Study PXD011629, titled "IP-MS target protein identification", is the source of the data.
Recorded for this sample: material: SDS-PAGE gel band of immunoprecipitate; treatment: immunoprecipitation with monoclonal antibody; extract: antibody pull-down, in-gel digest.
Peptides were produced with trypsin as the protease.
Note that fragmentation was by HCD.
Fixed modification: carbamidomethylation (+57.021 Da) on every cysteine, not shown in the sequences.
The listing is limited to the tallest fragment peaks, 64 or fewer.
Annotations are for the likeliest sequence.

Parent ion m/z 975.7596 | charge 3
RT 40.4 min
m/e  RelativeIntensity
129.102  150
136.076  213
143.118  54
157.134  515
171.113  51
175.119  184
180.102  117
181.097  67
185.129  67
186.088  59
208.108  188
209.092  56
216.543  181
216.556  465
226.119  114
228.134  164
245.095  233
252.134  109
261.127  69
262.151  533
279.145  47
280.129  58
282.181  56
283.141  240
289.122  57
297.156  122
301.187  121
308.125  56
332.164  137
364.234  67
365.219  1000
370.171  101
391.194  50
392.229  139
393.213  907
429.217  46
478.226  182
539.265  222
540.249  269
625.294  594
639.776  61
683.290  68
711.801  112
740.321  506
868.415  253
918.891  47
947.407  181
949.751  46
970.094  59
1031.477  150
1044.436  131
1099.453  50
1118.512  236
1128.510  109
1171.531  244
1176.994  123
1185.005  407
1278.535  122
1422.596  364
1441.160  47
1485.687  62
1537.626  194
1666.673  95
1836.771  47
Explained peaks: 175.119 y1; 262.151 y2; 391.194 y3; 478.226 y4; 625.294 y5; 740.321 y6; 868.415 y7; 1031.477 y8; 1118.512 y9; 1278.535 y10; 639.776 y10 2+; 683.290 y11 2+; 1422.596 y12; 711.801 y12 2+; 1537.626 y13; 1666.673 y14; 1836.771 y16; 918.891 y16 2+; 1185.005 y21 2+; 226.119 b2; 297.156 b3; 1099.453 y19-NH3 2+; 208.108 b2-H2O; 209.092 b2-NH3; 279.145 b3-H2O; 280.129 b3-NH3; 392.229 b4-H2O; 393.213 b4-NH3; 539.265 b5-H2O; 540.249 b5-NH3; 1128.510 b11-H2O; 970.094 prec-NH3 3+; 143.118 int. GL-CO; 157.134 int. AI-CO; 171.113 int. GL; 185.129 int. AI; 186.088 int. GQ; 245.095 int. M[Oxidation]P; 261.127 int. IM[Oxidation]; 282.181 int. PAI; 283.141 int. PGQ; 308.125 int. SYG; 332.164 int. AIM[Oxidation]; 370.171 int. PGQS; 429.217 int. PAIM[Oxidation]; 136.076 immonium Y
First choice: QPAIM[Oxidation]PGQSYGLEDGSCSYKDFSESR
How sure: 99%
Formula: C123H185N33O46S2; Backbone bonds with an ion: 18 of 25; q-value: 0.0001; Organism: Homo sapiens; Residues whose order the peaks leave open: Q1-P2, I4-M5, P6-Y10, G11-L12